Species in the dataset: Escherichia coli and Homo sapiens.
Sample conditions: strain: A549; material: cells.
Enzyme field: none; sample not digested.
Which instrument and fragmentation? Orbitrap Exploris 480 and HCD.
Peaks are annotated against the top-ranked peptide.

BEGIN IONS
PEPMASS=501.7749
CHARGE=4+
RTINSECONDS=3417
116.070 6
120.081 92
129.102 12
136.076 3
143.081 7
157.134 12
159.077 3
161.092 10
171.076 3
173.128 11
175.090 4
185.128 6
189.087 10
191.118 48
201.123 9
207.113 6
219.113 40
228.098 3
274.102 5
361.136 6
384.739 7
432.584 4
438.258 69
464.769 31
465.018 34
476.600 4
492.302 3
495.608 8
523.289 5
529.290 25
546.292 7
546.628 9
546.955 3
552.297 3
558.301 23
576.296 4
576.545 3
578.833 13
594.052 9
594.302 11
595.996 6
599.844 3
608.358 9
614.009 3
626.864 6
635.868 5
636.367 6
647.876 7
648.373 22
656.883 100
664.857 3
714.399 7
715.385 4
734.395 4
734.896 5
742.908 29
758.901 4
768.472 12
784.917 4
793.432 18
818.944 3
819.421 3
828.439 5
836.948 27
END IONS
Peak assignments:
ion	m/z
imm F	120.081
internal-AL-CO	157.134
internal-TG	159.077
internal-ST-CO	161.092
internal-ST-H2O	171.076
internal-LS-CO	173.128
internal-AL	185.128
internal-ST	189.087
a2	191.118
internal-LS	201.123
b2	219.113
internal-TGD	274.102
internal-STGD	361.136
y11+++	438.258
y12+++	476.600
y8-NH3++	492.302
y13+++	495.608
y14+++	529.290
y15+++	558.301
y16+++	595.996
y10-NH3++	599.844
y10++	608.358
y11-H2O++	647.876
y11-NH3++	648.373
y11++	656.883
y12++	714.399
y13-NH3++	734.395
y13-NH3++ iso1	734.896
y13++	742.908
y14-NH3++	784.917
y14++	793.432
y15-NH3++	828.439
y15++	836.948
Candidate: FALSTGDPSQPVRLFRGR - 0.90
PTMs: none; Elemental formula: C89H142N28O25; Theoretical neutral mass: 2003.0701 Da; Precursor error: +0.2 ppm; Share of listed intensity explained: 73%; Bond coverage: 7 of 17; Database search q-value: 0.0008